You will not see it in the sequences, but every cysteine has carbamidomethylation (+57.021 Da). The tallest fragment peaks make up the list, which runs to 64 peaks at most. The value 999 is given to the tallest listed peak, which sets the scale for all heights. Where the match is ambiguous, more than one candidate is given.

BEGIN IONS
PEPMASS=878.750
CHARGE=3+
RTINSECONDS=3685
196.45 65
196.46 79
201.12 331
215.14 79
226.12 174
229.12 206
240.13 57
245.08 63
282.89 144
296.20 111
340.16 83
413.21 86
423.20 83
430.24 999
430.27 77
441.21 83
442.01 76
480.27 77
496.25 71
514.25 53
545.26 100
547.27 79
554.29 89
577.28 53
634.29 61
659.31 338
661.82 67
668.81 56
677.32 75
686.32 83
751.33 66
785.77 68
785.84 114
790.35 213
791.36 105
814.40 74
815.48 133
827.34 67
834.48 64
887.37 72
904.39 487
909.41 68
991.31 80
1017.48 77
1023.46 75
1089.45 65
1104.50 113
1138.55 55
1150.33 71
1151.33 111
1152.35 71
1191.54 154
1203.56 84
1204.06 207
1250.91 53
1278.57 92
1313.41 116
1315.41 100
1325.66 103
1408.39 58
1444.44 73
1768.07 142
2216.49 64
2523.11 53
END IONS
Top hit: VEPQNTIKDETTSSSLNMNDPASR
Certainty: 90%
Elemental formula: C106H176N32O44S
Share of listed intensity explained: 55%
Cleavages seen: 10 of 23
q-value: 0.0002
Protein: Family with sequence similarity 83 member Hb (fam83hb, A0A671UF93)
Neutral mass: 2633.228 Da
Order not shown by the fragments: V1-E2, P3-T12, P21-R24
Ions assigned:
201.12 a(2)
215.14 int TI
226.12 int PQ
229.12 b(2)
245.08 int DE
340.16 int PQN
413.21 y(4)-NH3
430.24 y(4)
441.21 int PQNT
545.26 y(5)
554.29 int PQNTI
659.31 y(6)
790.35 y(7)
887.37 y(8)-NH3
904.39 y(8)
1017.48 y(9)
1104.50 y(10)
1191.54 y(11)
1203.56 y(22)++
1204.06 y(22)++ 13C
1278.57 y(12)

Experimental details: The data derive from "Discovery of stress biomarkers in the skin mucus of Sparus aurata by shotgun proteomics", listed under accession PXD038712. The sample derives from Sparus aurata. Sample conditions: material: skin mucus; treatment: hypoxia. Protease: trypsin. Run on Q Exactive.